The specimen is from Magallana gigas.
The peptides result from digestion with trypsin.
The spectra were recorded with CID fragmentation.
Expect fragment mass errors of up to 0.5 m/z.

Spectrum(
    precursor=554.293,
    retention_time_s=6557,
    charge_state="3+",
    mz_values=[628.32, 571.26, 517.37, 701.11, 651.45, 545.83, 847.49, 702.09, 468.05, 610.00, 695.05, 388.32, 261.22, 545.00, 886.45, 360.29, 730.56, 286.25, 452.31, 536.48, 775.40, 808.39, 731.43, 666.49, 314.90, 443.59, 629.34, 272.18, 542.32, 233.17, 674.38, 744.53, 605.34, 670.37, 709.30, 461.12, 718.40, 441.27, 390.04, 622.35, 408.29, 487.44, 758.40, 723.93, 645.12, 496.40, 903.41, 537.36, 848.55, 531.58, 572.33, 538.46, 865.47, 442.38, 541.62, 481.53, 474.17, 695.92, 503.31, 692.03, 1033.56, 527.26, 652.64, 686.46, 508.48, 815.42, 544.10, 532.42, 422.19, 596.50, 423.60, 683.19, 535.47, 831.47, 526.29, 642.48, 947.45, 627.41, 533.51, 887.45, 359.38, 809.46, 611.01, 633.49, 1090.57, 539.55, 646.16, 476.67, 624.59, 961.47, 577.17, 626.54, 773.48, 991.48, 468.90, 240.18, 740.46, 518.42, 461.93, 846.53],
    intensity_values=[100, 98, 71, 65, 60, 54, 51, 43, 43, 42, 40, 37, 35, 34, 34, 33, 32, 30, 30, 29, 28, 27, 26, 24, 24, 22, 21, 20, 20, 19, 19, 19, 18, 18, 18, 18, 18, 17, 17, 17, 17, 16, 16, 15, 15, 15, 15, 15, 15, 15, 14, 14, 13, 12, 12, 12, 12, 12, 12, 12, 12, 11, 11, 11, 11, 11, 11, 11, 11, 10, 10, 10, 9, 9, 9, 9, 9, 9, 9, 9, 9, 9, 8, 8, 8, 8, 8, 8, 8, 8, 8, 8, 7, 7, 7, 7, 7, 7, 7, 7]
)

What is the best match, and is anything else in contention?
- IFVPSTIGAFGPDSPR (confidence 99%)

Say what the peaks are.
233.17 a2, 261.22 b2, 272.18 y2, 286.25 y5 2+, 360.29 b3, 388.32 y7 2+, 408.29 b8 2+, 452.31 y9 2+, 474.17 y4, 517.37 b10 2+, 526.29 b5-H2O, 545.83 b11 2+, 571.26 y5, 572.33 y5 iso1, 627.41 b6-H2O, 628.32 y6, 629.34 y6 iso1, 651.45 y13 2+, 701.11 y14 2+, 740.46 b7-H2O, 758.40 b7 or y7-NH3, 775.40 y7, 815.42 b8, 846.53 y8, 886.45 b9, 887.45 b9 iso1, 903.41 y9, 1033.56 b10, 1090.57 b11

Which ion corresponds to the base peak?
The ion at m/z 628.32 is y6, corresponding to the last 6 residues (GPDSPR), charge 1+.

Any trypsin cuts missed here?
Zero missed sites.

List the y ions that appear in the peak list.
y2, y4, y5, y6, y7, y8, y9, y13 and y14.